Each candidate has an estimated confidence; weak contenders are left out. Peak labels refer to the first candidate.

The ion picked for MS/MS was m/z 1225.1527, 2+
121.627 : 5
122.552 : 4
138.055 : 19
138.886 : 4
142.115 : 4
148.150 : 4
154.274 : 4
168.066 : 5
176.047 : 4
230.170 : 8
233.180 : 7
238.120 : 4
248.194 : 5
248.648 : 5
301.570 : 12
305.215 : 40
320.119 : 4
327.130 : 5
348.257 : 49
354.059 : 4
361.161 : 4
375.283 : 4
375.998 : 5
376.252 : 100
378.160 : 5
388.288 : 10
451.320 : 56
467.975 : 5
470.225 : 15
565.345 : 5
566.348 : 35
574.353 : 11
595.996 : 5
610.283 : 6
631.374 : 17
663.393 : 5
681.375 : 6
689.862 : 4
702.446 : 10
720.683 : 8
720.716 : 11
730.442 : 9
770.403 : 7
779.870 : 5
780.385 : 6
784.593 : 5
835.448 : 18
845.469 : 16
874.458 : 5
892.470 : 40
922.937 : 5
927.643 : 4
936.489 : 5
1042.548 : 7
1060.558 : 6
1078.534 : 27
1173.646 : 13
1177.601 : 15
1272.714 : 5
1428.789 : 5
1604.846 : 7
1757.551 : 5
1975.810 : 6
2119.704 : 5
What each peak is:
ion	m/z
y1 +K[TMTpro]	451.320
y2 +D	566.348
y3 +D	681.375
y5 +PG	835.448
y6 +G	892.470
y8 +GE	1078.534
y9 +V	1177.601
y14	1604.846
b1 +[TMTpro]-A	376.252
b3 +PT	574.353
b4 +G	631.374
b5 +V	730.442
b6 +D	845.469
b9 +GTG	1060.558
b10 +L	1173.646
b11 +V	1272.714
y6-H2O	874.458
b9-H2O	1042.548
a1	348.257
a5	702.446
internal GPGD	327.130
internal PTGVD	470.225
intact tag	305.215
Ranked matches: {"[TMTpro]-APTGVDGTGLVVGEGPGDDK[TMTpro]": 0.99}
Modifications: a TMTpro tag on the N-terminus and a TMTpro tag on K20 | Calculated monoisotopic mass: 2448.2993 Da | Precursor error: -3.5 ppm | Bond coverage: 14 of 19

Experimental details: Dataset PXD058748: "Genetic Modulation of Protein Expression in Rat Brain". Sample source (organism): Rattus norvegicus. Conditions of this sample: material: whole brain. Proteins were digested with trypsin. Setup: Orbitrap Fusion, HCD.